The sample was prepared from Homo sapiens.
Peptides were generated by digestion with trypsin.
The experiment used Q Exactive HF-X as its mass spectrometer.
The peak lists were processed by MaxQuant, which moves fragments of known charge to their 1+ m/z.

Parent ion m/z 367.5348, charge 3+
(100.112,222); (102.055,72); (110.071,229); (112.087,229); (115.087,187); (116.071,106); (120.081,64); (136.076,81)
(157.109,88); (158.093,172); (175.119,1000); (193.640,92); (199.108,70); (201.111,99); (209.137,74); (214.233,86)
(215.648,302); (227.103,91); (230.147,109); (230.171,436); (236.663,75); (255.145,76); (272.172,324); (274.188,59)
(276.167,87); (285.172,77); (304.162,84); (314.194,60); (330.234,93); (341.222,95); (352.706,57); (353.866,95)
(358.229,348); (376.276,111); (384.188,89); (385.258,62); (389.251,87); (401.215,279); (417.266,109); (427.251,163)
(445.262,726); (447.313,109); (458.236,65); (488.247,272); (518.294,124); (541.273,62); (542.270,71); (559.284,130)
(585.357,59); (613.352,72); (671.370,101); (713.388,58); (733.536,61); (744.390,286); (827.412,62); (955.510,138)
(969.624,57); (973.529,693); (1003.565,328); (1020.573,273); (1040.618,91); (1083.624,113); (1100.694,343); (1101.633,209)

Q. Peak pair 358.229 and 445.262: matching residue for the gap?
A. Gap: 87.033 | Match: serine (S) | Residue mass: 87.032

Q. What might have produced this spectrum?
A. [TMT6plex]-QSPASPER
Certainty: 99%

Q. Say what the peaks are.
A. 175.12 (y1+); 445.26 (b2+); 230.17 (intact tag); 358.23 (b1+); 401.22 (y3+); 488.25 (y4+); 112.09 (imm(R-NH3)); 158.09 (y1-NH3+); 427.25 (b2-H2O+); 559.28 (y5+); 417.27 (a2+); 201.11 (y3++); 330.23 (a1+); 384.19 (y3-NH3+); 157.11 (y1-H2O+); 304.16 (y2+); 102.06 (imm(E)); 613.35 (b4+); 541.27 (y5-H2O+); 585.36 (a4+)

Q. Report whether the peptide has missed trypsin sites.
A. The peptide contains none.

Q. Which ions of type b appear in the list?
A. b1, b2 and b4.

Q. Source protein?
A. Keratin, type I cytoskeletal 13 (KRT13, P13646), residues 143 to 150.

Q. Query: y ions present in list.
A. y1, y2, y3, y4 and y5.